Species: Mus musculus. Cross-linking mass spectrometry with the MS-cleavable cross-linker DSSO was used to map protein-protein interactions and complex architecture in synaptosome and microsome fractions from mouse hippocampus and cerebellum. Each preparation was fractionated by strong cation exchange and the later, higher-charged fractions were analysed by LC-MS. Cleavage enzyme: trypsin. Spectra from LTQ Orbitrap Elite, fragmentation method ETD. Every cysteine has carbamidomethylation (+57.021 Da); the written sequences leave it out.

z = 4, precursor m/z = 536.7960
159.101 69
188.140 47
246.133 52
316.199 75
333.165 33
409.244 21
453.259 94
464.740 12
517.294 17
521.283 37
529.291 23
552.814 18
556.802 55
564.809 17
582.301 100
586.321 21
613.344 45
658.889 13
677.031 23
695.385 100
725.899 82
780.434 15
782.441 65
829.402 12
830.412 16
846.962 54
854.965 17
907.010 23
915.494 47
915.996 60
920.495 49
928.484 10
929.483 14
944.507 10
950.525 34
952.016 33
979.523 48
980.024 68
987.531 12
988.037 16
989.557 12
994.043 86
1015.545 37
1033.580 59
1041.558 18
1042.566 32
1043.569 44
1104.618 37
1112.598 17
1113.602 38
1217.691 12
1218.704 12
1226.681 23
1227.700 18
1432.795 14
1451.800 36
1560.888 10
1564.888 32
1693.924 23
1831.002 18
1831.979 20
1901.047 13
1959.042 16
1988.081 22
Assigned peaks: c7 = 695.385, c6 = 582.301, c5 = 453.259, c19++ = 994.043, z13++ = 725.899, c4 = 316.199, z1 = 159.101, z18++ 13C = 980.024, z14++ = 782.441, z16++ 13C = 915.996, c10 = 1033.580, z10++ = 556.802, z15++ = 846.962, z2 = 246.133, c9 = 920.495, z18++ = 979.523, c2 = 188.140, z16++ = 915.494, z11++ = 613.344, z10+H = 1113.602, c11 = 1104.618, z9++ = 521.283, z13+H = 1451.800, c18++ = 950.525, z3 = 333.165, z9+H = 1042.566, z14+H = 1564.888, z19+++ = 677.031, c17++ = 907.010, z15+H = 1693.924, z11+H = 1226.681, z5 = 586.321, z9 = 1041.558, c11++ = 552.814, c10++ = 517.294, z10 = 1112.598, z7+H = 830.412, z18+H = 1959.042, c15++ = 780.434, z8+H = 929.483, c13++ = 658.889, z7 = 829.402, z8++ = 464.740
Putative peptide: VAAGHELQPLAIVDQRPSSR (confidence 0.99)
Modifications: none
Chemical formula: C92H154N30O29
Calculated mass: 2143.1498 Da
Precursor mass error: +2.4 ppm
Backbone bonds with an ion: 15 of 19
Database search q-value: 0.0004
From protein: Gap junction alpha-1 protein (Gja1, P23242)
Protein positions: 347-366
Precursor neutral mass: 2143.155 Da
Residues the ladder does not order: A3-G4, Q8-P9, D14-Q15, R16-P17